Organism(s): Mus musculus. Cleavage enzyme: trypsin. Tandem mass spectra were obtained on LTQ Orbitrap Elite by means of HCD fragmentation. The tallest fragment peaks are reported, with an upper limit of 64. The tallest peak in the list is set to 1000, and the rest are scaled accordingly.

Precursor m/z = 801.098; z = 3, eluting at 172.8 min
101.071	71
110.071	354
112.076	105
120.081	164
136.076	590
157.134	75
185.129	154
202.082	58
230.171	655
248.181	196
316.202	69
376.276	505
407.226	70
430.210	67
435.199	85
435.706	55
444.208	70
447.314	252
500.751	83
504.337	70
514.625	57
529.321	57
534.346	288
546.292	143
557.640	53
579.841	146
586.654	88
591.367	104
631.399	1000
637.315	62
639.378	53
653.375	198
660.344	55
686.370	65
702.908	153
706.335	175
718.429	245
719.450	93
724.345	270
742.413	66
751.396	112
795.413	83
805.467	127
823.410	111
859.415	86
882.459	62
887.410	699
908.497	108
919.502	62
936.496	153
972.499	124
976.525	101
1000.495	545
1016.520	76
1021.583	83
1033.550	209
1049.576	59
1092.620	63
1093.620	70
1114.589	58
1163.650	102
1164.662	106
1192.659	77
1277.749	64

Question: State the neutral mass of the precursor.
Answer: Neutral mass: 2400.272 Da; formula: (m/z − 1.00728) × 3.

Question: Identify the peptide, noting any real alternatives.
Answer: M[+15.9949]RYVASYLLAALGGNSSPSAK[+229.1629] [0.99]

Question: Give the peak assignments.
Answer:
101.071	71 [none]
110.071	354 [none]
112.076	105 [none]
120.081	164 [none]
136.076	590 [imm. Y]
157.134	75 [LA-CO internal]
185.129	154 [LA internal]
202.082	58 [NS internal]
230.171	655 [whole tag]
248.181	196 [none]
316.202	69 [y4^2]
376.276	505 [y1]
407.226	70 [none]
430.210	67 [none]
435.199	85 [b7-H2O^2]
435.706	55 [none]
444.208	70 [b7^2]
447.314	252 [y2]
500.751	83 [b8^2]
504.337	70 [none]
514.625	57 [none]
529.321	57 [none]
534.346	288 [y3]
546.292	143 [none]
557.640	53 [none]
579.841	146 [none]
586.654	88 [none]
591.367	104 [none]
631.399	1000 [y4]
637.315	62 [b5]
639.378	53 [none]
653.375	198 [none]
660.344	55 [b6-CH4SO]
686.370	65 [none]
702.908	153 [none]
706.335	175 [b6-H2O]
718.429	245 [y5]
719.450	93 [none]
724.345	270 [b6]
742.413	66 [none]
751.396	112 [none]
795.413	83 [none]
805.467	127 [y6]
823.410	111 [b7-CH4SO]
859.415	86 [a7]
882.459	62 [none]
887.410	699 [b7]
908.497	108 [none]
919.502	62 [y7]
936.496	153 [b8-CH4SO]
972.499	124 [a8]
976.525	101 [y8]
1000.495	545 [b8]
1016.520	76 [y9-NH3]
1021.583	83 [none]
1033.550	209 [y9]
1049.576	59 [y19^2]
1092.620	63 [none]
1093.620	70 [none]
1114.589	58 [none]
1163.650	102 [none]
1164.662	106 [none]
1192.659	77 [none]
1277.749	64 [none]

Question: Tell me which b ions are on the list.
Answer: b5, b6, b7 and b8.

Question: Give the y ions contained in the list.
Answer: y1, y2, y3, y4, y5, y6, y7, y8, y9 and y19.

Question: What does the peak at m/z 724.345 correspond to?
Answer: Ion b6 is the peak at m/z 724.345: the first 6 residues (MRYVAS), charge 1+.

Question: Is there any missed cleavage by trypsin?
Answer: The missed-cleavage count is 1, with no cut after R2.